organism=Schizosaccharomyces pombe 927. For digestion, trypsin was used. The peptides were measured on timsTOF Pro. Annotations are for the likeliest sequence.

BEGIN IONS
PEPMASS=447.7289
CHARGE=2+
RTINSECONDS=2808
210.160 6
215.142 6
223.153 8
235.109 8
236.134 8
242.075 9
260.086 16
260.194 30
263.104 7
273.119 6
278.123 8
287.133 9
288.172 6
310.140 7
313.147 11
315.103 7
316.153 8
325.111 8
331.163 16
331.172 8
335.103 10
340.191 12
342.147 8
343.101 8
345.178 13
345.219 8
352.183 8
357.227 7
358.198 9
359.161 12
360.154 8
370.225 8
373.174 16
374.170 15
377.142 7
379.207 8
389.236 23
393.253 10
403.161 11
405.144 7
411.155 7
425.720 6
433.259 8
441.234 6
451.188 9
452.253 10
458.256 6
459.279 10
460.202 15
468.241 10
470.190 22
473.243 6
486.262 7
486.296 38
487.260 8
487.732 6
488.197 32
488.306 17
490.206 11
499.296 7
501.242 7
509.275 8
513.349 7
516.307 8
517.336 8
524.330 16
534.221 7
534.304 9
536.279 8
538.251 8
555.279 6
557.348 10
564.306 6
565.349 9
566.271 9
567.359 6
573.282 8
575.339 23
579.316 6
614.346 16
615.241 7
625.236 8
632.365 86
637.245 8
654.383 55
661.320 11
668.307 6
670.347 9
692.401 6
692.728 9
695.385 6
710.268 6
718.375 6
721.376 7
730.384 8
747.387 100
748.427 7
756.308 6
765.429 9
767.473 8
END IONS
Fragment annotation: 260.194: y_2; 389.236: y_3; 488.306: y_4; 575.339: y_5; 288.172: y_5 2+; 632.365: y_6; 747.387: y_7; 263.104: b_2; 614.346: y_6-H2O; 235.109: a_2; 242.075: int DGS-H2O; 260.086: int DGS
Putative peptide: FDGSVEIK
Confidence in the match: almost certain, 99%
Modifications: none; Error: -6.9 ppm; Intensity explained: 29%; Bonds covered: 6 of 7; Protein's organism: Schizosaccharomyces pombe; Measured neutral mass: 893.443 Da; Order taken from the database: I7-K8